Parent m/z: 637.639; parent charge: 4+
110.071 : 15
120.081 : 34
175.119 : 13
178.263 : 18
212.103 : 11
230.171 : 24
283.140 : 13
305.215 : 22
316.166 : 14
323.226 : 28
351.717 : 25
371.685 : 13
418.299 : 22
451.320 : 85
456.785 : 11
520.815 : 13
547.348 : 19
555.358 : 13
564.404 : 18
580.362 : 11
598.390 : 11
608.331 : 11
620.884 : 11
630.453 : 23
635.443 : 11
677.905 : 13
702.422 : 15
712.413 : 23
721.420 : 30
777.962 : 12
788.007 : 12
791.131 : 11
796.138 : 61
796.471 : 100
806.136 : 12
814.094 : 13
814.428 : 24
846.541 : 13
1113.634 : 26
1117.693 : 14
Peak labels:
mz,ion
451.320,y1
564.404,y2
635.443,y3
846.541,y5
418.299,b1
547.348,b4 2+
620.884,b5 2+
677.905,b6 2+
721.420,b7 2+
777.962,b8 2+
712.413,b7-H2O 2+
283.140,int(PNA)
120.081,F immonium
305.215,cleaved tag
Ranking: {"[TMTpro]-IK[TMTpro]QDFNSLFPNAIK[TMTpro]": "90%"}
Modified residues: a TMTpro tag on the N-terminus, a TMTpro tag on K2 and a TMTpro tag on K14; Molecular formula: C100[13C]21H194N22[15N]6O30; Share of listed intensity explained: 38%; Source protein: Resistin (Retn, Q99P87); Residues: 36-49; Protein's organism: Mus musculus; Precursor neutral mass: 2546.527 Da; Order not fixed by the main ion series: K2-D4, P10-N11

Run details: The sample was sourced from Mus musculus. Digestion protease: trypsin. The instrument in this experiment was Orbitrap Fusion Lumos; ions were fragmented by HCD.